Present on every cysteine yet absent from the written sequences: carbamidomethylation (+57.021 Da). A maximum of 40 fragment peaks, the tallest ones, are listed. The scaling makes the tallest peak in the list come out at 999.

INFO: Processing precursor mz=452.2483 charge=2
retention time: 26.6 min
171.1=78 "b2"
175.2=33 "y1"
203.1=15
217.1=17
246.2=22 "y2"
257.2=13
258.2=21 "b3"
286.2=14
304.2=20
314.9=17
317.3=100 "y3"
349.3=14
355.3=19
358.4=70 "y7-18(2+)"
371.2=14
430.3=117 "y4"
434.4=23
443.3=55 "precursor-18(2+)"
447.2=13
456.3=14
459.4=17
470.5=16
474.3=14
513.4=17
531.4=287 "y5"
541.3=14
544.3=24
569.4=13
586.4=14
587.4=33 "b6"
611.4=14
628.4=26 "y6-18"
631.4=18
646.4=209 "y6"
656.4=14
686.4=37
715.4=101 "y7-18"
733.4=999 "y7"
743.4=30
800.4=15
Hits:
1. GLSDTLAAR	99%
PTMs: none; Monoisotopic mass: 902.4821 Da; Share of listed intensity explained: 83%; Cleavages seen: 7 of 8; Order not shown by the fragments: G1-L2

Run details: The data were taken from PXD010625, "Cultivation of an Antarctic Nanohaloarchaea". Cell pellet bead-beaten in RIPA buffer; proteins separated on 3-8% Tris-acetate gel, silver-stained, sliced by size range, reduced, alkylated, trypsin-digested in gel; nanoLC-MS/MS on Orbitrap Fusion Lumos. Recorded for this sample: run type: fraction series; organism: Candidatus Nanohaloarchaeum antarcticus with Halorubrum lacusprofundi (enrichment co-culture); material: cells (whole cell protein extract); extract: SDS-PAGE gel slice, in-gel trypsin digest; fraction: gel slice below 52 kDa. Protease used: trypsin. Data acquired on Orbitrap Fusion Lumos. Fragments were measured at unit resolution, so match them within 0.5 m/z.